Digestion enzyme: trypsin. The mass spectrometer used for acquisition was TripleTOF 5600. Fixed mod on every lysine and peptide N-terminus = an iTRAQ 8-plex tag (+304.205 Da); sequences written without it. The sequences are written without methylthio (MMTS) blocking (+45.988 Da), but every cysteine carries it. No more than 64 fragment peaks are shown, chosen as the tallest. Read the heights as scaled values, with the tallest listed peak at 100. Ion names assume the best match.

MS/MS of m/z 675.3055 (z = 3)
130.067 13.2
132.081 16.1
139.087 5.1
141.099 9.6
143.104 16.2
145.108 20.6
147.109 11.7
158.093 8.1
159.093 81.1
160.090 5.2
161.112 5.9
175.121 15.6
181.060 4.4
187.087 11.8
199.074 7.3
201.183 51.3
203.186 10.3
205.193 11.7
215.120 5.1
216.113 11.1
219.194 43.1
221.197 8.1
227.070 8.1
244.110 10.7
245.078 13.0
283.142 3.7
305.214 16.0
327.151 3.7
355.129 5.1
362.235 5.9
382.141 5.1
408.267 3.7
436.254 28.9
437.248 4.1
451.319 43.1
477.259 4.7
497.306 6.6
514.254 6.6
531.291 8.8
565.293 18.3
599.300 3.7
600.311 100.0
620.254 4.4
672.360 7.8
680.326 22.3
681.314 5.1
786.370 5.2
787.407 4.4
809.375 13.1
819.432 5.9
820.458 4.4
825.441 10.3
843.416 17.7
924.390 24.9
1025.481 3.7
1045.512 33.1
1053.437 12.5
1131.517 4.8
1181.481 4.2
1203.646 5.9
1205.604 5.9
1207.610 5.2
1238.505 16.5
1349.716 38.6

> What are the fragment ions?
y_2 600.311
immonium W 159.093
y_1 451.319
b_1 436.254
b_5 924.390
b_3 680.326
b_2 565.293
y_4 843.416
b_8 1238.505
cleaved tag 305.214
b_4 809.375
int. ED 245.078
b_6 1053.437
int. GW-CO 216.113
int. GW 244.110
b_7 1181.481

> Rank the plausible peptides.
1. MEDEDEQGWCK (confidence 0.99)

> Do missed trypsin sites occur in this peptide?
No site was missed.

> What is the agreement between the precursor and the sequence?
The deviation from the calculated m/z of 675.3055 is 0.0 ppm.

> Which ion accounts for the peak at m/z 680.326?
m/z 680.326 = b_3; the first 3 residues (MED), charge 1+.